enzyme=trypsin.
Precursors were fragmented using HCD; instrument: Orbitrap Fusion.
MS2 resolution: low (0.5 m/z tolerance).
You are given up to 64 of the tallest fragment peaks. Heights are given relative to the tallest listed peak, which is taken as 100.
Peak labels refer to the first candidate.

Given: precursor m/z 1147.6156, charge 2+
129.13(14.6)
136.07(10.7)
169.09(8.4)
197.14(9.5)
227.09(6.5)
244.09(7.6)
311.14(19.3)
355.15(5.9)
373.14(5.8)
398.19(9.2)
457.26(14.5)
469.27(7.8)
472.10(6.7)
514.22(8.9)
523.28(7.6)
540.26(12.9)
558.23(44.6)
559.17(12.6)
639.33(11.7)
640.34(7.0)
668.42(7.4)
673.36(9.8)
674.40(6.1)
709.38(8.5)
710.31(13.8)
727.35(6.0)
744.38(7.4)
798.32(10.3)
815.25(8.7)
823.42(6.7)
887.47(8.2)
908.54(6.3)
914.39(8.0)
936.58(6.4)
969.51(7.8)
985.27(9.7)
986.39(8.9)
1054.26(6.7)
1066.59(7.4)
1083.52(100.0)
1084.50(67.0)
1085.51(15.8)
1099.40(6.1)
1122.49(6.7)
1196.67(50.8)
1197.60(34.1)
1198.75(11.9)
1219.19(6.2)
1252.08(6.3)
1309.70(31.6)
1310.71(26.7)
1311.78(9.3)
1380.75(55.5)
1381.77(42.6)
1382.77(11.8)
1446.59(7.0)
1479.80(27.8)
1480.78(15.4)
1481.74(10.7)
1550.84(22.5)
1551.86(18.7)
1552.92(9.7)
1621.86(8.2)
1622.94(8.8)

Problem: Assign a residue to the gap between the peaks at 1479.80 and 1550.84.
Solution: The two peaks differ by 71.04; this matches alanine (A), residue mass 71.04.

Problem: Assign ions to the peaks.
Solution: 457.26 = y4, 558.23 = y5 +T, 887.47 = y8 +TLD, 1083.52 = y10 +PV, 1196.67 = y11 +L, 1309.70 = y12 +I, 1380.75 = y13 +A, 1479.80 = y14 +V, 1550.84 = y15 +A, 373.14 = b4, 472.10 = b5 +V, 744.38 = b8 +NSA, 815.25 = b9 +A, 914.39 = b10 +V, 540.26 = y5-H2O, 969.51 = y9-NH3, 355.15 = b4-H2O, 727.35 = b8-NH3, 798.32 = b9-NH3, 673.36 = y6 or b7, 1621.86 = y16 or b17, 559.17 = y5 M+1, 1084.50 = y10 M+1, 1197.60 = y11 M+1, 1310.71 = y12 M+1, 1381.77 = y13 M+1, 1480.78 = y14 M+1, 1551.86 = y15 M+1

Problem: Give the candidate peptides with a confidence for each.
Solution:
* SGMPVNSAAVAILPVTLDTPANR (very strong)

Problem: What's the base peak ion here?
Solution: The peak at m/z 1083.52 is y10: the last 10 residues (PVTLDTPANR), charge 1+.

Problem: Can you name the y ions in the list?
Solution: y4, y5, y8, y10, y11, y12, y13, y14 and y15.

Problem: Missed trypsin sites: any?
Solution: No site was missed.

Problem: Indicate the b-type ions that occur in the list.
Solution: b4, b5, b8, b9 and b10.